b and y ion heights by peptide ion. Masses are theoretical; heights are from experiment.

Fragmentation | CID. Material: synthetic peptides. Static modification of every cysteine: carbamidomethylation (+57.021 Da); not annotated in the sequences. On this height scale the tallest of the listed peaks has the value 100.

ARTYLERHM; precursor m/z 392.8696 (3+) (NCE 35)
150.058 17 = y(1) | 222.113 11 = y(3)(2+) | 228.146 2 = b(2) | 246.632 1 = b(4)(2+) | 286.634 4 = y(4)(2+) | 287.117 5 = y(2) | 329.193 5 = b(3) | 343.176 26 = y(5)(2+) |
367.695 1 = b(6)(2+) | 424.708 17 = y(6)(2+) | 443.218 11 = y(3) | 445.746 23 = b(7)(2+) | 475.232 4 = y(7)(2+) | 492.257 37 = b(4) | 514.275 100 = b(8)(2+) | 553.282 1 = y(8)(2+) |
572.261 30 = y(4) | 605.341 7 = b(5) | 685.345 5 = y(5) | 734.383 8 = b(6) | 848.408 4 = y(6) | 890.484 3 = b(7) | 949.456 1 = y(7)

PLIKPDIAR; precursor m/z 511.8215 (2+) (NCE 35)
175.119 53 = y(1) | 211.144 41 = b(2) | 237.637 7 = y(4)(2+) | 246.156 6 = y(2) | 275.192 2 = b(5)(2+) | 286.164 4 = y(5)(2+) | 324.228 26 = b(3) | 332.705 8 = b(6)(2+) |
350.211 11 = y(6)(2+) | 359.240 50 = y(3) | 389.247 2 = b(7)(2+) | 406.753 22 = y(7)(2+) | 424.766 17 = b(8)(2+) | 452.323 25 = b(4) | 463.295 29 = y(8)(2+) | 474.267 13 = y(4) |
549.376 1 = b(5) | 571.320 100 = y(5) | 664.403 22 = b(6) | 699.415 35 = y(6) | 777.487 4 = b(7) | 812.499 40 = y(7) | 848.524 14 = b(8) | 925.583 2 = y(8)

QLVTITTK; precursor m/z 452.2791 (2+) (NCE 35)
147.113 6 = y(1) | 242.150 13 = b(2) | 248.160 6 = y(2) | 331.708 24 = y(6)(2+) | 341.218 6 = b(3) | 349.208 96 = y(3) | 388.250 1 = y(7)(2+) | 462.292 49 = y(4) |
555.350 1 = b(5) | 563.340 100 = y(5) | 656.398 1 = b(6) | 662.408 40 = y(6) | 757.445 3 = b(7) | 775.492 2 = y(7)

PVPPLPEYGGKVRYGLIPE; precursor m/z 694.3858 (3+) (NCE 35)
197.128 1 = b(2) | 245.113 5 = y(2) | 294.181 1 = b(3) | 358.197 1 = y(3) | 471.281 1 = y(4) | 473.771 1 = y(8)(2+) | 504.318 1 = b(5) | 528.303 1 = y(5) |
537.819 1 = y(9)(2+) | 566.330 1 = y(10)(2+) | 568.311 1 = b(11)(2+) | 617.845 1 = b(12)(2+) | 676.372 1 = y(12)(2+) | 730.413 1 = b(7) | 789.420 1 = y(14)(2+) | 805.938 1 = b(15)(2+) |
845.962 1 = y(15)(2+) | 847.467 1 = y(7) | 862.480 1 = b(16)(2+) | 893.477 1 = b(8) | 894.488 6 = y(16)(2+) | 919.022 8 = b(17)(2+) | 943.015 100 = y(17)(2+) | 946.536 1 = y(8) |
950.498 1 = b(9) | 967.549 1 = b(18)(2+) | 992.549 1 = y(18)(2+) | 1007.520 1 = b(10) | 1131.652 1 = y(10) | 1188.674 1 = y(11) | 1351.737 1 = y(12)

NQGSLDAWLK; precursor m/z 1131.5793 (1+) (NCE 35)
387.162 2 = b(4) | 446.276 21 = y(3) | 500.246 4 = b(5) | 517.313 100 = y(4) | 615.273 17 = b(6) | 632.340 36 = y(5) | 686.310 12 = b(7) | 745.424 16 = y(6) |
832.456 13 = y(7) | 872.390 55 = b(8) | 889.478 90 = y(8) | 985.474 85 = b(9) | 1017.536 15 = y(9)

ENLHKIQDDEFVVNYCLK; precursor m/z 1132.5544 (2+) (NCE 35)
420.228 17 = y(3) | 494.236 9 = b(4) | 547.267 2 = b(9)(2+) | 583.291 26 = y(4) | 586.294 3 = y(9)(2+) | 611.789 1 = b(10)(2+) | 622.331 24 = b(5) | 685.323 1 = b(11)(2+) |
697.334 55 = y(5) | 701.321 5 = y(11)(2+) | 734.857 4 = b(12)(2+) | 735.415 36 = b(6) | 765.351 6 = y(12)(2+) | 784.391 6 = b(13)(2+) | 796.402 52 = y(6) | 841.413 4 = b(14)(2+) |
863.473 17 = b(7) | 885.940 12 = y(14)(2+) | 895.471 30 = y(7) | 922.944 7 = b(15)(2+) | 978.500 35 = b(8) | 1002.960 7 = b(16)(2+) | 1011.012 19 = y(16)(2+) | 1042.539 26 = y(8) |
1059.502 46 = b(17)(2+) | 1068.033 9 = y(17)(2+) | 1093.527 33 = b(9) | 1171.582 79 = y(9) | 1222.570 16 = b(10) | 1286.609 100 = y(10) | 1369.638 11 = b(11) | 1401.635 29 = y(11) |
1468.707 43 = b(12) | 1529.694 56 = y(12) | 1567.775 42 = b(13) | 1642.778 86 = y(13) | 1681.818 17 = b(14) | 1770.873 24 = y(14) | 1844.881 9 = b(15) | 1907.932 1 = y(15)

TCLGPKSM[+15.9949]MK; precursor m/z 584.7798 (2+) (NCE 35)
262.086 48 = b(2) | 278.153 4 = y(2) | 329.173 5 = b(6)(2+) | 369.188 8 = y(6)(2+) | 375.170 18 = b(3) | 425.189 7 = y(3) | 432.191 14 = b(4) | 446.207 4 = b(8)(2+) |
454.241 50 = y(8)(2+) | 512.221 39 = y(4) | 529.244 12 = b(5) | 534.256 45 = y(9)(2+) | 640.316 3 = y(5) | 657.339 14 = b(6) | 737.368 49 = y(6) | 744.371 11 = b(7) |
794.390 100 = y(7) | 891.406 10 = b(8) | 907.474 85 = y(8) | 1022.447 32 = b(9) | 1067.505 1 = y(9)

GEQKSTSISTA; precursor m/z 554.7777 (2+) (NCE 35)
187.071 4 = b(2) | 191.103 12 = y(2) | 278.135 34 = y(3) | 315.130 7 = b(3) | 316.156 1 = b(6)(2+) | 391.219 8 = y(4) | 416.214 6 = b(8)(2+) | 443.225 8 = b(4) |
459.730 6 = b(9)(2+) | 461.746 22 = y(9)(2+) | 478.251 25 = y(5) | 510.254 33 = b(10)(2+) | 526.267 3 = y(10)(2+) | 530.257 6 = b(5) | 579.298 5 = y(6) | 631.305 23 = b(6) |
666.330 7 = y(7) | 718.337 13 = b(7) | 794.425 8 = y(8) | 831.421 100 = b(8) | 918.453 23 = b(9) | 922.484 7 = y(9) | 1019.500 1 = b(10)

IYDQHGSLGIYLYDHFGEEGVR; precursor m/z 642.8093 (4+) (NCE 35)
274.187 1 = y(2) | 277.155 6 = b(2) | 295.151 1 = y(5)(2+) | 323.661 1 = y(6)(2+) | 329.153 1 = b(5)(2+) | 331.209 3 = y(3) | 357.664 1 = b(6)(2+) | 392.182 3 = b(3) |
397.196 1 = y(7)(2+) | 401.180 1 = b(7)(2+) | 403.516 1 = y(10)(3+) | 441.211 2 = y(11)(3+) | 457.722 4 = b(8)(2+) | 460.251 4 = y(4) | 465.725 5 = y(8)(2+) | 486.233 5 = b(9)(2+) |
495.565 15 = y(12)(3+) | 520.240 4 = b(4) | 523.239 7 = y(9)(2+) | 542.775 15 = b(10)(2+) | 552.267 1 = y(14)(3+) | 589.294 4 = y(5) | 592.618 5 = b(15)(3+) | 604.770 29 = y(10)(2+) |
618.972 1 = y(16)(3+) | 624.306 13 = b(11)(2+) | 646.315 1 = y(6) | 657.299 1 = b(5) | 661.312 42 = y(11)(2+) | 680.848 5 = b(12)(2+) | 683.666 9 = y(18)(3+) | 726.352 9 = y(19)(3+) |
742.844 100 = y(12)(2+) | 746.676 1 = b(19)(3+) | 762.380 1 = b(13)(2+) | 793.384 4 = y(7) | 798.706 1 = b(21)(3+) | 799.386 9 = y(13)(2+) | 801.353 5 = b(7) | 827.897 36 = y(14)(2+) |
884.439 7 = y(15)(2+) | 888.423 3 = b(15)(2+) | 914.437 4 = b(8) | 927.955 3 = y(16)(2+) | 930.443 1 = y(8) | 956.465 7 = y(17)(2+) | 971.458 12 = b(9) | 990.468 1 = b(17)(2+) |
1045.470 1 = y(9) | 1054.989 1 = b(18)(2+) | 1084.542 10 = b(10) | 1148.021 1 = b(20)(2+) | 1197.556 1 = b(21)(2+) | 1208.533 1 = y(10) | 1247.605 1 = b(11) | 1321.617 1 = y(11)

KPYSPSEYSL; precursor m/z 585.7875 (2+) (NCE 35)
219.134 38 = y(2) | 226.155 8 = b(2) | 287.155 3 = b(5)(2+) | 382.197 26 = y(3) | 389.218 12 = b(3) | 395.193 1 = b(7)(2+) | 476.250 41 = b(4) | 476.724 41 = b(8)(2+) |
511.240 83 = y(4) | 520.240 98 = b(9)(2+) | 573.303 1 = b(5) | 598.272 1 = y(5) | 660.335 7 = b(6) | 695.325 27 = y(6) | 782.357 14 = y(7) | 789.378 52 = b(7) |
945.420 6 = y(8) | 952.441 100 = b(8) | 1039.473 43 = b(9) | 1042.473 1 = y(9)

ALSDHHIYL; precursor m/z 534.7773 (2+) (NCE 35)
185.128 4 = b(2) | 272.160 1 = b(3) | 273.158 1 = y(4)(2+) | 295.165 33 = y(2) | 331.156 1 = b(6)(2+) | 341.687 1 = y(5)(2+) | 387.698 12 = b(7)(2+) | 399.201 1 = y(6)(2+) |
408.249 2 = y(3) | 442.717 21 = y(7)(2+) | 469.230 100 = b(8)(2+) | 499.259 6 = y(8)(2+) | 524.246 2 = b(5) | 545.308 1 = y(4) | 661.305 14 = b(6) | 682.367 5 = y(5) |
774.389 57 = b(7) | 797.394 3 = y(6) | 884.426 20 = y(7) | 937.453 4 = b(8) | 997.510 1 = y(8)

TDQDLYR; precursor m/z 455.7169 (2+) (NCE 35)
175.119 18 = y(1) | 217.082 40 = b(2) | 338.182 54 = y(2) | 345.140 11 = b(3) | 347.680 20 = y(5)(2+) | 405.193 8 = y(6)(2+) | 451.266 6 = y(3) | 460.167 1 = b(4) |
566.293 60 = y(4) | 573.251 9 = b(5) | 694.352 100 = y(5) | 736.315 7 = b(6) | 809.379 10 = y(6)

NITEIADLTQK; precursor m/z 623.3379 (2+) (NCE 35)
228.134 23 = b(2) | 275.171 3 = y(2) | 329.182 4 = b(3) | 338.187 1 = y(6)(2+) | 376.219 22 = y(3) | 394.729 1 = y(7)(2+) | 458.225 10 = b(4) | 459.251 2 = y(8)(2+) |
489.303 8 = y(4) | 509.774 6 = y(9)(2+) | 566.316 2 = y(10)(2+) | 571.309 21 = b(5) | 604.330 26 = y(5) | 642.346 11 = b(6) | 675.367 41 = y(6) | 757.373 6 = b(7) |
788.451 28 = y(7) | 870.457 16 = b(8) | 917.494 20 = y(8) | 971.504 6 = b(9) | 1018.542 100 = y(9) | 1099.563 4 = b(10)